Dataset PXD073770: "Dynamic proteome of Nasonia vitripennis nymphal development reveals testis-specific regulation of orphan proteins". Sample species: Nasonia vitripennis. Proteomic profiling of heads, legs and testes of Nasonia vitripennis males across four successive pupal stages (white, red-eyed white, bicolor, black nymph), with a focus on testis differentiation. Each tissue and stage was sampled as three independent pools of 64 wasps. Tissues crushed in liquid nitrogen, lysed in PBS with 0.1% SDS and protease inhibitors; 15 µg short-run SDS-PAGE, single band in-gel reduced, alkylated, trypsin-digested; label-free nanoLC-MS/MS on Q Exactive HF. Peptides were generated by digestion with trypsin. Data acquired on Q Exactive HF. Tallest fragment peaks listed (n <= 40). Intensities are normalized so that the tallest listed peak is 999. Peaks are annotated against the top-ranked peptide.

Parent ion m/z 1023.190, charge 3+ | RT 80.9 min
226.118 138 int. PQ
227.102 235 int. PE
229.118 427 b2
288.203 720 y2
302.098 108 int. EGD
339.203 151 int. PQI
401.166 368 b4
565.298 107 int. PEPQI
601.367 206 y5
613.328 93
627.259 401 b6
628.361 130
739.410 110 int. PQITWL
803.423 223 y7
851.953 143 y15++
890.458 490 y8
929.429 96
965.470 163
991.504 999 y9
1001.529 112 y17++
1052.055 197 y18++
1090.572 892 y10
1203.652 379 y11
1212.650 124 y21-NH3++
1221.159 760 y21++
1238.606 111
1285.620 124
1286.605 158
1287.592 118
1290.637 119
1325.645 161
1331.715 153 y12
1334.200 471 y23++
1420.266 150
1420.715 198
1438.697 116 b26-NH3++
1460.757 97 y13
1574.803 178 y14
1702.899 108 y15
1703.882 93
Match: VEGDPEPQITWLKNEQIVTSSDVVDLR, near certain
Theoretical neutral mass: 3066.5510 Da | Share of listed intensity explained: 83% | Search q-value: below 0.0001 | Neutral mass: 3066.548 Da | Stretches of unproven order: V1-E2, G3-D4, P5-E6, P7-I9, W11-L12, S21-D22, V23-D25, L26-R27